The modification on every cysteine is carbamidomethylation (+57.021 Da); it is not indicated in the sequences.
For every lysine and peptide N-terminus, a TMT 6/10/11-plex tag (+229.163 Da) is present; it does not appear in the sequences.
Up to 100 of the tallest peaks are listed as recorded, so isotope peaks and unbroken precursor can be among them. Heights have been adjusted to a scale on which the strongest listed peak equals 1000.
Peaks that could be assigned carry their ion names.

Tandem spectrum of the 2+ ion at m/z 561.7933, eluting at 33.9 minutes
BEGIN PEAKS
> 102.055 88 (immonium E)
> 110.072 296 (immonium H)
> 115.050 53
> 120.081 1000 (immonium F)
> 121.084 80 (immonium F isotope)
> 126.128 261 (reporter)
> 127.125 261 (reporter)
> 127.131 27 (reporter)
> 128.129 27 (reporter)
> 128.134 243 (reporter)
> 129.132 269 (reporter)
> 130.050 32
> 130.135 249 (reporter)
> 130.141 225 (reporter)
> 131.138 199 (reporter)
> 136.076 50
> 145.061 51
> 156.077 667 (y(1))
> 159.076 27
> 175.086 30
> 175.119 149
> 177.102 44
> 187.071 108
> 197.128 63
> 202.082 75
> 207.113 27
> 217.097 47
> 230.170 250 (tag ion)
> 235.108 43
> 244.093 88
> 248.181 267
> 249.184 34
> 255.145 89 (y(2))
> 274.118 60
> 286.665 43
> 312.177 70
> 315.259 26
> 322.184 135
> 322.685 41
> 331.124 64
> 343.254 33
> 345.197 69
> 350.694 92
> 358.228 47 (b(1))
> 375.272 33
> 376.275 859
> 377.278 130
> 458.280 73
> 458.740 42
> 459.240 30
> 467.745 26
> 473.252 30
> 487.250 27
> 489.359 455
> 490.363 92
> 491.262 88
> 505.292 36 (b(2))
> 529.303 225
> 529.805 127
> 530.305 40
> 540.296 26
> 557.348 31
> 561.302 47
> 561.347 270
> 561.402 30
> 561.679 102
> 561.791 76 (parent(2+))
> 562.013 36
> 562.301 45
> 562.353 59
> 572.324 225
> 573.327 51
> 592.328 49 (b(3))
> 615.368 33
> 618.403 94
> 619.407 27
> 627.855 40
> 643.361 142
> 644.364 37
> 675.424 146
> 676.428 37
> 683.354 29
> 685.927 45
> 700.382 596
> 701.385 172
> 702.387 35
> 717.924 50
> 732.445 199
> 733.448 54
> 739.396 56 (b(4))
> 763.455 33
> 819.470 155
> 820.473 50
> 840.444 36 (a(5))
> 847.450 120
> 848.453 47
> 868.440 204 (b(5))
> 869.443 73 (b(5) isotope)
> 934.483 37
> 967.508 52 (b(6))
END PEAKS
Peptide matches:
1) QFSFEVH: 95%
Chemical formula: C50[13C]4H76N11[15N]O14 | Calculated monoisotopic mass: 1121.5708 Da | Mass error: +1.1 ppm | From protein: Riboflavin biosynthesis protein (DQK91_03185, A0A6M4XED9) | Precursor neutral mass: 1121.572 Da | Order not fixed by the main ion series: none

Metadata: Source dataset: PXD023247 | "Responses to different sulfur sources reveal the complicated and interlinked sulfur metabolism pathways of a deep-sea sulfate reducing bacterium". This one is from Oceanidesulfovibrio marinus. Sample details: run type: fraction series; strain: CS1; material: cells. For digestion, trypsin was used. Precursors were fragmented using HCD; instrument: Q Exactive Plus.